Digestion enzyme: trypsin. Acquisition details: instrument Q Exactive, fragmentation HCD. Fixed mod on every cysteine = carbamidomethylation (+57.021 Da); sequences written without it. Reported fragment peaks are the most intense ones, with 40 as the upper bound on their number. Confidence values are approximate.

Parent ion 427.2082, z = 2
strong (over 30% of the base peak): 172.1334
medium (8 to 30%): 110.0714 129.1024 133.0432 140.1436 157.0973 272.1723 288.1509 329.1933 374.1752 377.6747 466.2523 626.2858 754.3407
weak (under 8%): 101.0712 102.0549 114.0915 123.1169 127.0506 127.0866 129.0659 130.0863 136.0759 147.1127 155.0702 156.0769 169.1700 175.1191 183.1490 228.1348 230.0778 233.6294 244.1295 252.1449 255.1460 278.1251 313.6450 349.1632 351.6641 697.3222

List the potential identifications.
VGACHGPR
Conf.: almost certain

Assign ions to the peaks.
internal GA-CO at 101.07, Imm-H at 110.07, internal GA at 129.07, a2 at 129.10, Imm-C(cam) at 133.04, b2 at 157.10, y1 at 175.12, b3 at 228.13, y4^2 at 233.63, y2-NH3 at 255.15, y2 at 272.17, y5^2 at 313.65, y3 at 329.19, y6^2 at 349.16, y7^2 at 377.67, y4 at 466.25, y5 at 626.29, y6 at 697.32, y7 at 754.34

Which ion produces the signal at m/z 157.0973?
For m/z 157.0973, the assignment is b2: the first 2 residues (VG), charge 1+.

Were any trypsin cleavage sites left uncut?
No missed cleavages.

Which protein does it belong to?
Proactivator polypeptide-like 1 (PSAPL1, Q6NUJ1), residues 466 to 473.

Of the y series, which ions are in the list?
y1, y2, y3, y4, y5, y6 and y7.